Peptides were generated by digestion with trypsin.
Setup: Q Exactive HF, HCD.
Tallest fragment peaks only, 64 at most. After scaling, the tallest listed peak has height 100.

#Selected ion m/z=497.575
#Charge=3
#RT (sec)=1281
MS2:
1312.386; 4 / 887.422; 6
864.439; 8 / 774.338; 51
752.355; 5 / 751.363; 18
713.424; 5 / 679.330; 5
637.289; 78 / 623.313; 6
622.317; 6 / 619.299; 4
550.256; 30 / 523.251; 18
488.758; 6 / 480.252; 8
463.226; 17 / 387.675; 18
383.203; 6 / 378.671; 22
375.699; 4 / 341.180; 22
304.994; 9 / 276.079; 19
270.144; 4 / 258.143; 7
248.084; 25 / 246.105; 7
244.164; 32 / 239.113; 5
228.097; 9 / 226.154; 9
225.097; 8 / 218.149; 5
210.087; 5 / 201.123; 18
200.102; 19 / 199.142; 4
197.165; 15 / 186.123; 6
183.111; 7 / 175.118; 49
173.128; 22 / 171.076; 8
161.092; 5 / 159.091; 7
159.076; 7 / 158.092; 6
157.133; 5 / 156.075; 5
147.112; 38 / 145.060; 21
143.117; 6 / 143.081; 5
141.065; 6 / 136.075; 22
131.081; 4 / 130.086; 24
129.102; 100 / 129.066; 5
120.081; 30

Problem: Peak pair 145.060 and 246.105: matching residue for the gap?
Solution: The gap amounts to 101.045; the matching residue is threonine (T) at residue mass 101.048.

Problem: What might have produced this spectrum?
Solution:
#1 SGTSLSAIHSSGSSGR, probability 0.99

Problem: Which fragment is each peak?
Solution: [(637.289, "y7"), (774.338, "y8"), (175.118, "y1"), (550.256, "y6"), (378.671, "y8-H2O++"), (145.060, "b2"), (387.675, "y8++"), (523.251, "y11++"), (463.226, "y5"), (228.097, "b3-H2O"), (246.105, "b3"), (158.092, "y1-NH3"), (623.313, "y13++"), (887.422, "y9")]

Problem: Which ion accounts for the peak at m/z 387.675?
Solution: The signal at m/z 387.675 is annotated y8++: the last 8 residues (HSSGSSGR), charge 2+.